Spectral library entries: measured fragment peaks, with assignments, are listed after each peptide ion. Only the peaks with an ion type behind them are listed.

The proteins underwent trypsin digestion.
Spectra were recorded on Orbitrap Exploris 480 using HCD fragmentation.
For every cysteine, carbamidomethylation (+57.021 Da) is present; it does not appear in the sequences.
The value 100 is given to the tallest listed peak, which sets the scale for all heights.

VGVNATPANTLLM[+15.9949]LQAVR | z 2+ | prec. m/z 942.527
129.1021 ... 4 (a2),
157.0971 ... 5 (b2),
175.1188 ... 11 (y1),
186.0871 ... 7 (int. NA),
214.1183 ... 5 (int. VN),
256.1653 ... 5 (b3),
269.1238 ... 5 (int. NAT-H2O),
271.1396 ... 8 (int. GVN),
287.1348 ... 5 (int. NAT),
342.1769 ... 15 (int. GVNA),
345.2242 ... 6 (y3),
370.2080 ... 7 (b4),
424.2190 ... 6 (b5-NH3),
441.2457 ... 8 (b5),
473.2826 ... 5 (y4),
497.2711 ... 10 (int. PANTL),
514.2984 ... 5 (a6),
524.2825 ... 25 (b6-H2O),
525.2701 ... 7 (b6-NH3),
542.2931 ... 13 (b6),
586.3665 ... 5 (y5),
671.8790 ... 12 (y12^2),
722.4045 ... 5 (y13^2),
733.4036 ... 6 (y6),
846.4866 ... 9 (y7),
933.5202 ... 4 (parent-H2O^2),
934.0204 ... 6 (parent-H2O^2 iso1),
959.5727 ... 6 (y8),
1174.6583 ... 8 (y10),
1245.6991 ... 4 (y11),
1278.7529 ... 47 (y12-CH4SO),
1325.7306 ... 5 (y12-NH3),
1342.7510 ... 100 (y12),
1379.8010 ... 6 (y13-CH4SO),
1443.7992 ... 14 (y13),
1514.8361 ... 5 (y14)
Posterior probability: 90%